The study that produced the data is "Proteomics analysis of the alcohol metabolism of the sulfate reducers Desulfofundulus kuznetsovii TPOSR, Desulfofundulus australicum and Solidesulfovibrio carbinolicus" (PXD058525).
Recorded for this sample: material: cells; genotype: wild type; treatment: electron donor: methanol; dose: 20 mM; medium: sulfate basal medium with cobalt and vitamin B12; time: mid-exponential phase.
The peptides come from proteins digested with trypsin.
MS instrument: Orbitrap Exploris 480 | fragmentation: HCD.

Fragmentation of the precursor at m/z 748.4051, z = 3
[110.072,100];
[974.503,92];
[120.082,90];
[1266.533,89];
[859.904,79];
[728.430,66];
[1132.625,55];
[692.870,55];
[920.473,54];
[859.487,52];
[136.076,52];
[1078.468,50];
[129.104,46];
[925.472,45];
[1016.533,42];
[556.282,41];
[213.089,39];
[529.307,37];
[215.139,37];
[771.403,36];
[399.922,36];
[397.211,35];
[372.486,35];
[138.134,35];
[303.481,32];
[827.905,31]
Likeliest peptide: RLNNFFAGLVHDMPELLTR
Conf.: fairly high
Alternative assignments: none close
Modifications: none
Backbone bonds with an ion: 4 of 18
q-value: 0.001
Source protein: Phosphohydrolase (C3Y92_13850, A0A4P6HNB1)
Residues: 253-271
Observed mass: 2242.193 Da
Order not fixed by the main ion series: R1-G8, L9-V10, D12-M13, P14-R19
Assigned peaks: Imm-H at 110.072; Imm-F at 120.082; LT internal at 215.139; y9++ at 556.282; y6 at 728.430; b8 at 920.473; y8 at 974.503; b9-NH3 at 1016.533; b10 at 1132.625